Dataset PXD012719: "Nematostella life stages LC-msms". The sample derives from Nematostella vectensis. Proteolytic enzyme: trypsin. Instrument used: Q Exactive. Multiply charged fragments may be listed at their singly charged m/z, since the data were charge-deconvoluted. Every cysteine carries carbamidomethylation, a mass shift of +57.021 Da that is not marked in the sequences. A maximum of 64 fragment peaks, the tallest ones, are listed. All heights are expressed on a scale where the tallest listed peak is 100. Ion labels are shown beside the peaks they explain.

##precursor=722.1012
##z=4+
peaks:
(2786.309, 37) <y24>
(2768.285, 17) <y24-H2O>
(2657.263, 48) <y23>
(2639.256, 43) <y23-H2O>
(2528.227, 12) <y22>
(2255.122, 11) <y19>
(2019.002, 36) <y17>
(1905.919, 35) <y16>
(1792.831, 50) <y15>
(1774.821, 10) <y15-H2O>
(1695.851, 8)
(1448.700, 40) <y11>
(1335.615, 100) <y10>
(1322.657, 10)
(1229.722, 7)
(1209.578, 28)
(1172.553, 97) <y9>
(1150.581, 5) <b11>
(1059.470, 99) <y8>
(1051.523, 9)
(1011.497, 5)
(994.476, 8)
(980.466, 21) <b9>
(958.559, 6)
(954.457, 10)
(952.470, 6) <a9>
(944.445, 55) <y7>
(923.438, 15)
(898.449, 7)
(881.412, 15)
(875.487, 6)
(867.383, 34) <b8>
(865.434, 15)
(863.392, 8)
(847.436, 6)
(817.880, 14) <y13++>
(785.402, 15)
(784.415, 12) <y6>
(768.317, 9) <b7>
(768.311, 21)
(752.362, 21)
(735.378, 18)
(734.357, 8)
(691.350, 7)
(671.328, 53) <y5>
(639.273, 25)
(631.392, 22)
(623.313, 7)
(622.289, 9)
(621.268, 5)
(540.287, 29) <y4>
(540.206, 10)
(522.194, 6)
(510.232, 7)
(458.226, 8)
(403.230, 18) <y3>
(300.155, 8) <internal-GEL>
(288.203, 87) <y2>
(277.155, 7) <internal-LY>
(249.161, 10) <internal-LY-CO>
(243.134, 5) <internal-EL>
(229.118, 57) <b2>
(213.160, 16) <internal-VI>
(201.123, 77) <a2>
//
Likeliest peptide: VEESGEHVILGTGELYLDCIMHDLR
Certainty: 99%
Modifications: only the fixed ones; Monoisotopic mass: 2884.3735 Da; Explained intensity: 77%; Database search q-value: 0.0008; Protein's organism: Nematostella vectensis